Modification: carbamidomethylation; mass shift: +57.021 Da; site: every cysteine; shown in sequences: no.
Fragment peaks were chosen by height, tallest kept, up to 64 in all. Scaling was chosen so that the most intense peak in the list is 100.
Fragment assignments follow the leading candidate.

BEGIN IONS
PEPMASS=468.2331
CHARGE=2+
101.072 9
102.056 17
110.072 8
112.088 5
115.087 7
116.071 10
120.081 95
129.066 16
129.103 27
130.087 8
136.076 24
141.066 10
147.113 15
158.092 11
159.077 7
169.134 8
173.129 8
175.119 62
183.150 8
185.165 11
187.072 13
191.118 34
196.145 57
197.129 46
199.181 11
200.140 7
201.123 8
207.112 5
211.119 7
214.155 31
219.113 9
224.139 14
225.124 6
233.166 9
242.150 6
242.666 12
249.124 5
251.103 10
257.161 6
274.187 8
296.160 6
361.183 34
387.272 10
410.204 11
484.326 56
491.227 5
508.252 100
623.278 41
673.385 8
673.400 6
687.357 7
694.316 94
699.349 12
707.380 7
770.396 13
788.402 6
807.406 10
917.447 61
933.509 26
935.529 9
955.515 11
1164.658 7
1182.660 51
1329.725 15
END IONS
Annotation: 175.12 is y1 +R | 361.18 is y3 +GE | 508.25 is y4 +F | 623.28 is y5 +D | 694.32 is y6 +A | 807.41 is y7 +I | 242.15 is b2 +QI | 158.09 is y1-NH3 | 491.23 is y4-NH3 | 224.14 is b2-H2O | 225.12 is b2-NH3 | 296.16 is b3-NH3 | 410.20 is b4-H2O | 101.07 is a1 | 214.16 is a2 | 159.08 is internal AD-CO | 187.07 is internal AD | 102.06 is E immonium | 112.09 is R-NH3 immonium | 120.08 is F immonium
First choice: QIADFGER 99%
Molecular formula: C40H62N12O14
Precursor mass error: +0.9 ppm
Protein match: Dihydrolipoamide acetyltransferase component of pyruvate dehydrogenase complex (Tb11.01.3550, Q383B2)
Location: 275-282
Observed mass: 934.452 Da

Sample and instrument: Sample organism: Trypanosoma brucei. The sample: material: cells; time: bloodstream form. Proteolysis was carried out with trypsin. These spectra were measured on Q Exactive. The peak lists were processed by MaxQuant, which moves fragments of known charge to their 1+ m/z.